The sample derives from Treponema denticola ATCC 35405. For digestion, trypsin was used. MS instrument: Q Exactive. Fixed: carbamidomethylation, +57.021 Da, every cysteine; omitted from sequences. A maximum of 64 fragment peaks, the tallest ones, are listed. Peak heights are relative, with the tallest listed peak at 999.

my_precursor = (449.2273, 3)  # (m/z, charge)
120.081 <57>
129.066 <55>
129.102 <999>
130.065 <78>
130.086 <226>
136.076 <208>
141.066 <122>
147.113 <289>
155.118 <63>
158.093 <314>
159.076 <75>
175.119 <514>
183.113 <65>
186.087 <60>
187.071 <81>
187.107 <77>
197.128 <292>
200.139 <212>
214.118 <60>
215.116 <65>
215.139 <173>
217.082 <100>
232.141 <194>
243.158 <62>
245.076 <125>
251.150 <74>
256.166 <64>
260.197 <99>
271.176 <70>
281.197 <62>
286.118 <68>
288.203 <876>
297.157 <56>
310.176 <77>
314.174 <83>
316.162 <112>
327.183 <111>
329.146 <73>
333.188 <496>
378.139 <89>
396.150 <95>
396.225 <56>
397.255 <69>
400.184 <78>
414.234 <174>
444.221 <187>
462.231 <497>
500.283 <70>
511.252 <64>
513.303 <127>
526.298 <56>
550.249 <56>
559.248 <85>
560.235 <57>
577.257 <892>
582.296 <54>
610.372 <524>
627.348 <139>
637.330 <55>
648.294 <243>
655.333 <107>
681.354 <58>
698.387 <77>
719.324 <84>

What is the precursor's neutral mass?
1344.660 Da, the result of (m/z minus 1.00728) times 3.

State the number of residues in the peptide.
Residues: 13.

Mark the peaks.
y1 +R 175.119; y2 +G 232.141; y3 +T 333.188; y4 +E 462.231; y5 +D 577.257; y6 +A 648.294; b2 +AK 200.139; b4 +VD 414.234; b5 +V 513.303; b6 +N 627.348; b6++ 314.174; b7 +A 698.387; y1-NH3 158.093; y2-NH3 215.116; y3-NH3 316.162; y4-H2O 444.221; y5-H2O 559.248; y5-NH3 560.235; b2-NH3 183.113; b3-H2O 281.197; b4-H2O 396.225; b7-NH3 681.354; int TG-H2O 141.066; int TG 159.076; int NA 186.087; int AD 187.071; int VN 214.118; int DE-CO 217.082; int DE 245.076; int DVN 329.146; int DVNA 400.184

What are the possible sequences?
AKVDVNAADETGR (0.99)

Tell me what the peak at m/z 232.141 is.
The m/z 232.141 peak is y2, meaning the last 2 residues (GR), charge 1+.

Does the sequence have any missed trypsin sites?
1 missed: after K2.